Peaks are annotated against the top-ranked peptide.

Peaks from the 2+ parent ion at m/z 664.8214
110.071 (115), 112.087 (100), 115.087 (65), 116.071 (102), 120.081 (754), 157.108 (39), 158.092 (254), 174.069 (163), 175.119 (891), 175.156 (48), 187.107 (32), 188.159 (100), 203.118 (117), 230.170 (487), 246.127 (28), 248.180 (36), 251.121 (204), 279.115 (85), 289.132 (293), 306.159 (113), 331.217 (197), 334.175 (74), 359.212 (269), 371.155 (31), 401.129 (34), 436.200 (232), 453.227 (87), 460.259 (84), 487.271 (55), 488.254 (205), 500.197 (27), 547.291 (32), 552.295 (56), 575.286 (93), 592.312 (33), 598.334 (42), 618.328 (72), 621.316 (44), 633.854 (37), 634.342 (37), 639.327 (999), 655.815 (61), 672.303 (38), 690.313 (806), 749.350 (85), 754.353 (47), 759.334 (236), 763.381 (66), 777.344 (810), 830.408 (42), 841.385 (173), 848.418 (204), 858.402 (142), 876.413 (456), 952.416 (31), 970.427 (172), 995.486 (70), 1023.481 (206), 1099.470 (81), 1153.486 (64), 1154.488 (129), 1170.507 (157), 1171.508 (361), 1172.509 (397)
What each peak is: y5 (639.327), y1 (175.119), b5 (777.344), b4 (690.313), F immonium (120.081), whole tag (230.170), b6 (876.413), y2-NH3 (289.132), b1 (359.212), y1-NH3 (158.092), b5-H2O (759.334), y3-NH3 (436.200), b7 (1023.481), b2 (488.254), a6 (848.418), int(FM-CO) (251.121), a1 (331.217), y7 (841.385), y8 (970.427), b6-H2O (858.402), y2 (306.159), R-NH3 immonium (112.087), b3 (575.286), y3 (453.227), int(FM) (279.115), a5 (749.350), a2 (460.259), int(SVF) (334.175), a7 (995.486), p-H2O(2+) (655.815), y4 (552.295), y6 (754.353), y5-H2O (621.316), y1-H2O (157.108), b4-H2O (672.303), int(SV) (187.107), a3 (547.291), y8-H2O (952.416)
Candidate sequences: {"(tmt)-EESDSVFMR": "confident, 99%"}
PTMs: a TMT 6/10/11-plex tag on the N-terminus
Calculated mass: 1327.6281 Da
Precursor error: +0.1 ppm
Matched intensity: 79%
Bonds covered: 8 of 8
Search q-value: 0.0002
Order not fixed by the main ion series: none

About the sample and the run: The digestion used trypsin.